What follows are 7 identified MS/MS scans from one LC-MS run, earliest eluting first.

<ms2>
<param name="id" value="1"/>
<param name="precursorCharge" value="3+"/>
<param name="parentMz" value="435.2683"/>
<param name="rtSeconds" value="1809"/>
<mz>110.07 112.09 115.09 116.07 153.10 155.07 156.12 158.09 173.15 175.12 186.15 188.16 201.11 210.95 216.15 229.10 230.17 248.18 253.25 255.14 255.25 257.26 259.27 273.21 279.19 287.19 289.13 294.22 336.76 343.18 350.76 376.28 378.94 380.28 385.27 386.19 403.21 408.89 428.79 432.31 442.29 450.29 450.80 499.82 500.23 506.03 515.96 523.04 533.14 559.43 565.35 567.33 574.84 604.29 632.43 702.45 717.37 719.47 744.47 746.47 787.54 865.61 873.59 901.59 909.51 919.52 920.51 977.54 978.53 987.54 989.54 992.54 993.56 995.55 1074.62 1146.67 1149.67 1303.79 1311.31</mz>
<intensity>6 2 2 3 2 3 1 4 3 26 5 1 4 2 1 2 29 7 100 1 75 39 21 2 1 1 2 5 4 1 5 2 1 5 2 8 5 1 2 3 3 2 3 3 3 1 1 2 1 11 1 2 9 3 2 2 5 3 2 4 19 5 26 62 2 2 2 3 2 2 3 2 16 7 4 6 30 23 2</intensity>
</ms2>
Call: (+229.16)-K(+229.16)LSNPMR
Confidence: firm
Explained peaks:
- 901.59: b4
- 230.17: whole tag
- 175.12: y1
- 873.59: a4
- 1303.79: p
- 787.54: b3
- 559.43: a1
- 386.19: y3-NH3
- 294.22: b1++
- 350.76: b2++
- 717.37: y6
- 403.21: y3
- 158.09: y1-NH3
- 604.29: y5
- 499.82: b5++
- 500.23: y4-NH3
- 442.29: b4-H2O++
- 289.13: y2-NH3
- 385.27: b3-H2O++
- 112.09: immonium R-NH3

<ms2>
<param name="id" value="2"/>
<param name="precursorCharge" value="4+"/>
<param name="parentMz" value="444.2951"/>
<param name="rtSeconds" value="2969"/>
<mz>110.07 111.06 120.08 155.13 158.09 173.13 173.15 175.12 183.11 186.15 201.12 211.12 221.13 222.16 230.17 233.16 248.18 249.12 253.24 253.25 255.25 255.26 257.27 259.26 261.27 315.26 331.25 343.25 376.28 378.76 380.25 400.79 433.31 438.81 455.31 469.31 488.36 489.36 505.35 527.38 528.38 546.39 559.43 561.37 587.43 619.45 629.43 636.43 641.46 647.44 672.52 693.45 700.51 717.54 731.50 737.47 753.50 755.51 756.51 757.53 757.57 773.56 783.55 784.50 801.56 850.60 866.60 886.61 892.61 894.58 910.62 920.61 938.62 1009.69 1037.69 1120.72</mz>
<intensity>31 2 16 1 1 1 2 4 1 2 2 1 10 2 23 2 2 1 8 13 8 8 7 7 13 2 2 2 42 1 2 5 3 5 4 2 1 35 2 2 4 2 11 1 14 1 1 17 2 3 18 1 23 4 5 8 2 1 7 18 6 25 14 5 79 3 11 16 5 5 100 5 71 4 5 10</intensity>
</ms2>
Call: (+229.16)-K(+229.16)LTHVTFLK(+229.16)
Confidence: firm
Explained peaks:
- 910.62: a4
- 801.56: b3
- 938.62: b4
- 376.28: y1
- 489.36: y2
- 110.07: immonium H
- 773.56: a3
- 700.51: b2
- 230.17: whole tag
- 672.52: a2
- 636.43: y3
- 120.08: immonium F
- 587.43: b1
- 783.55: b3-H2O
- 559.43: a1
- 1120.72: b6-H2O
- 221.13: internal TF-CO
- 737.47: y4
- 1037.69: b5
- 920.61: b4-H2O
- 1009.69: a5
- 380.25: b6+++
- 201.12: internal VT
- 173.13: internal VT-CO
- 183.11: internal VT-H2O
- 249.12: internal TF

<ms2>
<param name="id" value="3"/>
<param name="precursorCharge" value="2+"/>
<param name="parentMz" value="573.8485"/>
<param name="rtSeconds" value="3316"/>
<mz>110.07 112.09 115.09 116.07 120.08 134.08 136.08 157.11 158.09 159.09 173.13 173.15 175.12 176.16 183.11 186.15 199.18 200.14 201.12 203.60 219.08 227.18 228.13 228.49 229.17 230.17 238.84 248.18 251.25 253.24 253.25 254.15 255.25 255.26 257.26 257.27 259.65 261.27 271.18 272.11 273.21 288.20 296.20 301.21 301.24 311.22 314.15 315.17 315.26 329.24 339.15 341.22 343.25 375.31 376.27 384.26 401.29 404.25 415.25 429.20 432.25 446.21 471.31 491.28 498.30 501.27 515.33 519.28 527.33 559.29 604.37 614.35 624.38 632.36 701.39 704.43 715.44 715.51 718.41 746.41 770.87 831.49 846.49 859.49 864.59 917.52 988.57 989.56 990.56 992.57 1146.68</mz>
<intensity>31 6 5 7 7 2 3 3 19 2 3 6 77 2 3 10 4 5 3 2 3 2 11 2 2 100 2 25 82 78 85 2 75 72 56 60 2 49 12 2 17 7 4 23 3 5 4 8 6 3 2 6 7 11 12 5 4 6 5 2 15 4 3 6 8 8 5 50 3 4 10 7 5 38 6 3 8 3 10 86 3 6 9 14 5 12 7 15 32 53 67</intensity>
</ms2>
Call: (+229.16)-AMSINLLR
Confidence: firm
Explained peaks:
- 230.17: whole tag
- 746.41: b5
- 175.12: y1
- 1146.68: p
- 519.28: b3
- 632.36: b4
- 301.21: b1
- 158.09: y1-NH3
- 273.21: a1
- 432.25: b2
- 859.49: b6
- 271.18: y2-NH3
- 604.37: a4
- 718.41: a5
- 846.49: y7
- 715.44: y6
- 501.27: b3-H2O
- 315.17: internal SIN
- 498.30: y4-NH3
- 614.35: b4-H2O
- 288.20: y2
- 112.09: immonium R-NH3
- 341.22: internal INL
- 404.25: a2
- 831.49: a6
- 491.28: a3
- 384.26: y3-NH3
- 515.33: y4
- 401.29: y3
- 446.21: internal MSIN
- 157.11: y1-H2O

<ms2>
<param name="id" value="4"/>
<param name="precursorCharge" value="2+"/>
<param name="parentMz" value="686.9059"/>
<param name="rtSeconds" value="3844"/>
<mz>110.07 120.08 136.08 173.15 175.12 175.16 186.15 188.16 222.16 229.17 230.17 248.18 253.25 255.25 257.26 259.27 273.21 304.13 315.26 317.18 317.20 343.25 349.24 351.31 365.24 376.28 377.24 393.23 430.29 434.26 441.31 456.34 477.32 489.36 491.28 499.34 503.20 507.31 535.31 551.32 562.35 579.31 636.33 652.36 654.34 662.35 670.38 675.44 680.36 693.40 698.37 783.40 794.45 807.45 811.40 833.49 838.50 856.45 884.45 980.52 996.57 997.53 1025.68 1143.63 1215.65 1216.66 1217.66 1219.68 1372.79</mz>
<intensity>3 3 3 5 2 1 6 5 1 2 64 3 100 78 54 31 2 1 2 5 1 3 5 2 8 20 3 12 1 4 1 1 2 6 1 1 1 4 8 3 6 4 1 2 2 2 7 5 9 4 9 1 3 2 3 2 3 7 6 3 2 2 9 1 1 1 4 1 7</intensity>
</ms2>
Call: (+229.16)-FGTYWIK(+229.16)
Confidence: firm
Explained peaks:
- 230.17: whole tag
- 376.28: y1
- 698.37: b4
- 680.36: b4-H2O
- 535.31: b3
- 670.38: a4
- 1372.79: p
- 856.45: a5
- 884.45: b5
- 489.36: y2
- 675.44: y3
- 349.24: a1
- 507.31: a3
- 434.26: b2
- 377.24: b1
- 136.08: immonium Y
- 838.50: y4
- 120.08: immonium F
- 997.53: b6
- 996.57: y6

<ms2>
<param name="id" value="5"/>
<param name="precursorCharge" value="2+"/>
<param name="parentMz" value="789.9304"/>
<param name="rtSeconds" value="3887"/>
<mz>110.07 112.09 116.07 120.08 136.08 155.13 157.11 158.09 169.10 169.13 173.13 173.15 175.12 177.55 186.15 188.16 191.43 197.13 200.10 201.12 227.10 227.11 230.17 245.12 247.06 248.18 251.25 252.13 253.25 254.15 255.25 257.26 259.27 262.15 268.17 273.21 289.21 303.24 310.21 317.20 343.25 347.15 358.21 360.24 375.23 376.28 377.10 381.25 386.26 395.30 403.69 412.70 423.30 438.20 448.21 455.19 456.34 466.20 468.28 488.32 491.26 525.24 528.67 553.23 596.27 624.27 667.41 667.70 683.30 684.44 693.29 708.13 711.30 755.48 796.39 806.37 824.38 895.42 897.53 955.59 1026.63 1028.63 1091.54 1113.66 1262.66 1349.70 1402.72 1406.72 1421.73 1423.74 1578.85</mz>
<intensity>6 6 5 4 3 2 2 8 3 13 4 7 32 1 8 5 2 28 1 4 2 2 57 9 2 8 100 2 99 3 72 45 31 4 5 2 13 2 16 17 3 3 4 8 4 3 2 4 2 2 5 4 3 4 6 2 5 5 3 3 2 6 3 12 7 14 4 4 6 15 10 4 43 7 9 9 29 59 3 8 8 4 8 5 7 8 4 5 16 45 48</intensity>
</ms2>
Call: [+229.1629]-SC[+45.9877]SASLAPVILSR
Confidence: good
Explained peaks:
- 895.42: b7
- 230.17: whole tag
- 1578.85: p
- 711.30: b5
- 175.12: y1
- 824.38: b6
- 317.20: b1
- 310.21: internal PVI
- 684.44: y6
- 624.27: b4
- 289.21: a1
- 553.23: b3
- 693.29: b5-H2O
- 806.37: b6-H2O
- 245.12: y2-NH3
- 796.39: a6
- 955.59: y9
- 1026.63: y10
- 1091.54: b9
- 158.09: y1-NH3
- 755.48: y7
- 596.27: a4
- 1262.66: y12
- 525.24: a3
- 683.30: a5
- 112.09: immonium R-NH3
- 268.17: internal APV
- 466.20: b2
- 1113.66: y11
- 358.21: y3-NH3
- 381.25: internal LAPV
- 667.41: y6-NH3
- 375.23: y3
- 262.15: y2
- 438.20: a2
- 423.30: internal PVIL
- 488.32: y4
- 157.11: y1-H2O

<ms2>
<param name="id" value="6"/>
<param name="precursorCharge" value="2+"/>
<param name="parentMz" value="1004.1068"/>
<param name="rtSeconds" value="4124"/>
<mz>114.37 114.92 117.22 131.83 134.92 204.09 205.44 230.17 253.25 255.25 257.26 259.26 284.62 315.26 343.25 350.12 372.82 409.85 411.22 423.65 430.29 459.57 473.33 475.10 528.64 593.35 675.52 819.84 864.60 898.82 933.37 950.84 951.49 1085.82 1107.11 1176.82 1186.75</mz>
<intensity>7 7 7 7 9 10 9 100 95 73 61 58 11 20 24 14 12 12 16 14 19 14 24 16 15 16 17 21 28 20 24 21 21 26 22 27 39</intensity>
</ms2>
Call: (+229.16)-ISYIDVPITFRPK(+229.16)
Confidence: good
Explained peaks:
- 230.17: whole tag
- 1186.75: y8
- 473.33: y2
- 343.25: b1
- 315.26: a1
- 430.29: b2
- 593.35: b3

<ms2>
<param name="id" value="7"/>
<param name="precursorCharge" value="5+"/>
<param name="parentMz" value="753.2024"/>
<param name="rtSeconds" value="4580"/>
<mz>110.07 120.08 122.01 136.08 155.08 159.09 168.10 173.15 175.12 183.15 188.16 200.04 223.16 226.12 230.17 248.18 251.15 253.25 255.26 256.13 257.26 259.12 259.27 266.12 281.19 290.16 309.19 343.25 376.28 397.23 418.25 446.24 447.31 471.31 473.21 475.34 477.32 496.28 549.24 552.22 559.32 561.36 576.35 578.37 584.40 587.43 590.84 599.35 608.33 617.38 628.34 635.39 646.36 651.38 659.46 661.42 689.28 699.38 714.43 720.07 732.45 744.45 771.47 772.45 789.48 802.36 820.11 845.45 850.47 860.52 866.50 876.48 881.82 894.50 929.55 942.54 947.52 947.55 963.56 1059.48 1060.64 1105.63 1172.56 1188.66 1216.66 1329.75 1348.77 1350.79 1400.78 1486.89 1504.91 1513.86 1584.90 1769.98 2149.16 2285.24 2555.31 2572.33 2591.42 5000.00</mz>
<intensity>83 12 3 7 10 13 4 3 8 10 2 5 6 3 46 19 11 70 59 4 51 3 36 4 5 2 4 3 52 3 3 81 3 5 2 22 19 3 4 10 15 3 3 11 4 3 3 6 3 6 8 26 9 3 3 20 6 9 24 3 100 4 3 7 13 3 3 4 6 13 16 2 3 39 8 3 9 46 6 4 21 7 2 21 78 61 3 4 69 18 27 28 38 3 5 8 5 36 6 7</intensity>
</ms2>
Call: [+229.1629]-K[+229.1629]GC[+45.9877]TPPQLALAWLHHQGNDVC[+45.9877]PIPGTTK[+229.1629]
Confidence: good
Explained peaks:
- 732.45: y5
- 110.07: immonium H
- 1216.66: b7
- 1400.78: b9
- 1329.75: b8
- 376.28: y1
- 230.17: whole tag
- 894.50: b4
- 1584.90: b11
- 2572.33: b19
- 1513.86: b10
- 635.39: y4
- 714.43: y5-H2O
- 1188.66: a7
- 477.32: y2
- 866.50: a4
- 159.09: immonium W
- 578.37: y3
- 251.15: internal LH
- 155.08: internal PG
- 617.38: y4-H2O
- 223.16: internal LH-CO
- 2555.31: b19-NH3
- 266.12: internal HQ
- 256.13: internal PGT
- 309.19: y4-H2O++
- 397.23: b3++
- 226.12: internal PQ
- 496.28: b5++
- 587.43: b1
- 720.07: b15+++
- 942.54: b13++
- 876.48: b4-H2O

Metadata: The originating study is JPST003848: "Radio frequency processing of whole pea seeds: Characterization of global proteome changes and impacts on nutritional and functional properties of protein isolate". The origin of the sample is Lathyrus oleraceus subsp. oleraceus. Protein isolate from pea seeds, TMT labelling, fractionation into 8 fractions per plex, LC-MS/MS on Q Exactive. Recorded for this sample: material: seed protein isolate. Protease: trypsin. Analysis was carried out on Q Exactive.